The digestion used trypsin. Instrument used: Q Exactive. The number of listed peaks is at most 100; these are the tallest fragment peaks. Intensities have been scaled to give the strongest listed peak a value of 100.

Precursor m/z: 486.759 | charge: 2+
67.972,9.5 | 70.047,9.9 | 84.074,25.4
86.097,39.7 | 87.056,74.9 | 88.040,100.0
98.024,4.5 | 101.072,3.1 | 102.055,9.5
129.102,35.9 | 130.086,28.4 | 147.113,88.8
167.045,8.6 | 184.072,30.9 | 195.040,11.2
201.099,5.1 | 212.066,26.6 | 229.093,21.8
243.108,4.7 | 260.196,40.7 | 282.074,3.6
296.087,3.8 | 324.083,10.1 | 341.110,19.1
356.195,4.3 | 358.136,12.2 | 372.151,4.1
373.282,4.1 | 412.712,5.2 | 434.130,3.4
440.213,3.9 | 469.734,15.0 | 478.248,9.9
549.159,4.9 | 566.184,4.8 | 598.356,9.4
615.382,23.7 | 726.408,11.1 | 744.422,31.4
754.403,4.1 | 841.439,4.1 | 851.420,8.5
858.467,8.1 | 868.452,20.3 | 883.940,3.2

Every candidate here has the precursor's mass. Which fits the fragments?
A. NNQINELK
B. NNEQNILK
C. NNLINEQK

B = NNEQNILK.

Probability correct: 0.99
Interpreted peaks: y1 at 147.113 | a1 at 87.056 | y2 at 260.196 | imm. L/I at 86.097 | y1-H2O at 129.102 | y6 at 744.422 | y1-NH3 at 130.086 | b2-NH3 at 212.066 | y5 at 615.382 | b2 at 229.093 | b3-NH3 at 341.110 | b3 at 358.136 | y6-H2O at 726.408 | p-NH3^2 at 478.248 | imm. E at 102.055 | y5-NH3 at 598.356 | y7 at 858.467 | a2 at 201.099 | internal QN at 243.108 | internal QNI at 356.195 | internal NEQ at 372.151 | y3 at 373.282 | y7-NH3 at 841.439 | imm. Q at 101.072